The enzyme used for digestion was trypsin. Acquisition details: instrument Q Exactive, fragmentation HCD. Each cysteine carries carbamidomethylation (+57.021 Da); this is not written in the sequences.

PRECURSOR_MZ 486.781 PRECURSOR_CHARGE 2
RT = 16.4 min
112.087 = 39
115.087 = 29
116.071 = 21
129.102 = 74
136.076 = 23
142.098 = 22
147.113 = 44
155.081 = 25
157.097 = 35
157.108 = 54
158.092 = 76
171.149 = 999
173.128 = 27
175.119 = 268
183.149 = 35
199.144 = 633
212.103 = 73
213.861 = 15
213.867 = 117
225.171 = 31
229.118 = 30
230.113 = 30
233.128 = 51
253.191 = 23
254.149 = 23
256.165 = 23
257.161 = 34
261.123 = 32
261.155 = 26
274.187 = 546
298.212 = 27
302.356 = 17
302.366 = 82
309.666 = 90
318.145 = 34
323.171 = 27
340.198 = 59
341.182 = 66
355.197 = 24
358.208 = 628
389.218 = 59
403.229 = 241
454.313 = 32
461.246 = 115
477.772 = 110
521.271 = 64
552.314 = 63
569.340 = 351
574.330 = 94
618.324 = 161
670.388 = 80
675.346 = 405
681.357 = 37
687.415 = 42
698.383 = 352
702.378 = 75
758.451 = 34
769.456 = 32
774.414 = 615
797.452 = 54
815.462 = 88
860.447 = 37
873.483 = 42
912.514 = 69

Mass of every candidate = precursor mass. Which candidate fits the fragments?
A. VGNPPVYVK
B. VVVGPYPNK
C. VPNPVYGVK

VVVGPYPNK, choice B. Count of matched b and y ions: 3 for A, 11 for B and 2 for C.

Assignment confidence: 0.99
Interpreted peaks: 147.113 -> y1+ | 261.155 -> y2+ | 358.208 -> y3+ | 521.271 -> y4+ | 618.324 -> y5+ | 309.666 -> y5++ | 675.346 -> y6+ | 774.414 -> y7+ | 873.483 -> y8+ | 199.144 -> b2+ | 298.212 -> b3+ | 129.102 -> y1-H2O+ | 340.198 -> y3-H2O+ | 341.182 -> y3-NH3+ | 171.149 -> a2+ | 477.772 -> parent-H2O++ | 155.081 -> internal-GP | 157.097 -> internal-VG | 212.103 -> internal-PN | 233.128 -> internal-PY-CO | 254.149 -> internal-VGP | 256.165 -> internal-VVG | 261.123 -> internal-PY | 318.145 -> internal-GPY | 136.076 -> Y immonium